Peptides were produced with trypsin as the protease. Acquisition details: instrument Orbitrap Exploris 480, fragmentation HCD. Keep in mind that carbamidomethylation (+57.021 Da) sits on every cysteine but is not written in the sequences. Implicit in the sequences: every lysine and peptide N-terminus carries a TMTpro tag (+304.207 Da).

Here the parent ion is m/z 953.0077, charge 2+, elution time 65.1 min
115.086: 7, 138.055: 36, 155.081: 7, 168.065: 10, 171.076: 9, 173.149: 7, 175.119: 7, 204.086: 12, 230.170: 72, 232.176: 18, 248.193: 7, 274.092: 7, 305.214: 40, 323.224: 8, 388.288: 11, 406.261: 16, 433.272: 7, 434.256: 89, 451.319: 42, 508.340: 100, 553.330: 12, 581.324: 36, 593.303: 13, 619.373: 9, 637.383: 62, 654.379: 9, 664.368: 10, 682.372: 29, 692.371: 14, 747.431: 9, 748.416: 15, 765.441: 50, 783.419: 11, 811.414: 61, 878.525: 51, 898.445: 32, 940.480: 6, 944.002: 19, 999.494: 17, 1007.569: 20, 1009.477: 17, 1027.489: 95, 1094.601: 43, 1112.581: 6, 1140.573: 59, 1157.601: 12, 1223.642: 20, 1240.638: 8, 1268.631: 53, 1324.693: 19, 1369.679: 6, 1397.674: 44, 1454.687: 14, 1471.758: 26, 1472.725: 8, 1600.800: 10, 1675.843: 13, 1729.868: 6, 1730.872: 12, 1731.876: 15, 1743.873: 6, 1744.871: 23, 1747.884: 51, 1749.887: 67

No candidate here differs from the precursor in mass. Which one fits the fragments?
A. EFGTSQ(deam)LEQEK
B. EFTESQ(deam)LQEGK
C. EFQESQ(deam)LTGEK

Candidate B: EFTESQ(deam)LQEGK. The matched b and y ions number 6 for A, 20 for B and 8 for C.

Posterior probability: 99%
Fragment ions:
- y1, 451.319
- y2, 508.340
- y3, 637.383
- y4, 765.441
- y5, 878.525
- y6, 1007.569
- y7, 1094.601
- y8, 1223.642
- y9, 1324.693
- y10, 1471.758
- b1, 434.256
- b2, 581.324
- b3, 682.372
- b4, 811.414
- b5, 898.445
- b6, 1027.489
- b7, 1140.573
- b8, 1268.631
- b9, 1397.674
- b10, 1454.687
- y3-H2O, 619.373
- y4-H2O, 747.431
- y4-NH3, 748.416
- b3-H2O, 664.368
- b6-H2O, 1009.477
- a1, 406.261
- a2, 553.330
- a3, 654.379
- a4, 783.419
- a6, 999.494
- a7, 1112.581
- a8, 1240.638
- a9, 1369.679
- precursor-H2O++, 944.002
- tag ion, 305.214